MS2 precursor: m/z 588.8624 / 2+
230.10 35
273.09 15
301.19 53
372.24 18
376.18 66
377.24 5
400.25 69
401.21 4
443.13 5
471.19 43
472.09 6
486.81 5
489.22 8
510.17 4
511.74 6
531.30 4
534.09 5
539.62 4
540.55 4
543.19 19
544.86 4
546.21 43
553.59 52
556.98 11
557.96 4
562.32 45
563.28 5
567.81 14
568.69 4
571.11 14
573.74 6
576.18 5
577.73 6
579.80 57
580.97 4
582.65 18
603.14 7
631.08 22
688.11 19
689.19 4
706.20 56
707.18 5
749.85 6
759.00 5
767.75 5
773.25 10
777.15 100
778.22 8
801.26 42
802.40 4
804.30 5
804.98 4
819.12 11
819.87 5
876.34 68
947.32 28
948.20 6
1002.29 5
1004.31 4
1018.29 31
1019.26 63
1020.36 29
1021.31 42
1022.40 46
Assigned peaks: a1 (273.09), b1 (301.19), a2 (372.24), y1 (376.18), y1 iso1 (377.24), b2 (400.25), b2 iso1 (401.21), a3 (443.13), b3 (471.19), y2 (489.22), y3 (546.21), p-H2O 2+ (579.80), b4 (631.08), b5 (688.11), y4 (706.20), y4 iso1 (707.18), a6 (773.25), y5 (777.15), y5 iso1 (778.22), b6 (801.26), b6 iso1 (802.40), y6 (876.34)
Likeliest peptide: (tmt)-AVAC(cam)GIK(tmt) (99%)
Elemental formula: C46[13C]8H95N11[15N]2O13S
Calculated mass: 1175.7102 Da
Matched intensity: 55%
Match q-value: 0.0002
Observed mass: 1175.710 Da

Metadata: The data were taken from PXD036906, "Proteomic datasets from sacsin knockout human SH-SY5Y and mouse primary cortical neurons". Source organism: Mus musculus. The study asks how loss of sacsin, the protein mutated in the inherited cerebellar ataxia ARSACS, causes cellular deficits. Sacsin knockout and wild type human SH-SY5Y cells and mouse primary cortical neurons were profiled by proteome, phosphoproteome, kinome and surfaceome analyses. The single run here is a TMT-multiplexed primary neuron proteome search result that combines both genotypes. The protein sample was treated with trypsin for digestion. Fragmentation | CID. Fragment m/z values are accurate only to about 0.5.